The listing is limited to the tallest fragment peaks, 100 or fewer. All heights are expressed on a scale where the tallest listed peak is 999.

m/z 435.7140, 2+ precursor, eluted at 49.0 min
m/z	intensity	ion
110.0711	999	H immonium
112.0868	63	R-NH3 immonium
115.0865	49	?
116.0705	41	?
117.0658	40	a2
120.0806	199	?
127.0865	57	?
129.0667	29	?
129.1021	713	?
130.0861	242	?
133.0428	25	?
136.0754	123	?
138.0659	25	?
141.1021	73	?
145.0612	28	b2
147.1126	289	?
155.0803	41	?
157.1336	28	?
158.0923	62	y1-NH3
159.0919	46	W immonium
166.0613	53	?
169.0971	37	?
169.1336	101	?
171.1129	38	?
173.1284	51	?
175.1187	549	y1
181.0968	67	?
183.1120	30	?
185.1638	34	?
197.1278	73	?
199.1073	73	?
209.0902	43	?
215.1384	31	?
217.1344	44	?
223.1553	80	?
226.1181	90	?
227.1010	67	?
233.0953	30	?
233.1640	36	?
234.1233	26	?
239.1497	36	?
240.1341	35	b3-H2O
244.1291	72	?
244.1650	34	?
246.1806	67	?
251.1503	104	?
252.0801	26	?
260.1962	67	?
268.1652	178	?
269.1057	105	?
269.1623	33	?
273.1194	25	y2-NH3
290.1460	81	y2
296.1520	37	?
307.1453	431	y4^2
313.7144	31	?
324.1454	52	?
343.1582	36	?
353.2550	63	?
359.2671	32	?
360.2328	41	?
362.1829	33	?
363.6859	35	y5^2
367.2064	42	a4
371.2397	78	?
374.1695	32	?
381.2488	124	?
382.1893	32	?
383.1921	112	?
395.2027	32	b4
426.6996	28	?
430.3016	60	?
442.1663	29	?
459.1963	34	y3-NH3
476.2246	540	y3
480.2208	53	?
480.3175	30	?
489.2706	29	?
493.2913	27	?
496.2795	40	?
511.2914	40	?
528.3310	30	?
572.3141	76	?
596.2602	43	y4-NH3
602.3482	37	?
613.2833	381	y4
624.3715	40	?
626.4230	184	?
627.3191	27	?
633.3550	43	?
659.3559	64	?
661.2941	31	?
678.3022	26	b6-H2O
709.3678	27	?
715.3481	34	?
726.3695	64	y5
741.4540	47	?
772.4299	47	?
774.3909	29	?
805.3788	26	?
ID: GSLHWDR
How sure: high
Elemental formula: C38H55N13O11; Backbone bonds with an ion: 5 of 6; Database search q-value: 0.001; Protein match: 5'-nucleotidase domain containing 2 (Nt5dc2, A0A2I3BR81); Measured neutral mass: 869.413 Da; Stretches of unproven order: G1-S2
Probable second peptide in the scan: KDPVAIVK/2 at m/z 435.28, with y1 147.11, b2 244.13, y2 246.18, y3 359.27, y4 430.30, b6 624.37, y6 626.42, y7 741.45

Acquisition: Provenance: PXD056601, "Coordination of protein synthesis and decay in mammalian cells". The biological source of the sample is Mus musculus. Peptides were generated by digestion with trypsin. Fragment spectra were generated by HCD and measured on Orbitrap Exploris 480.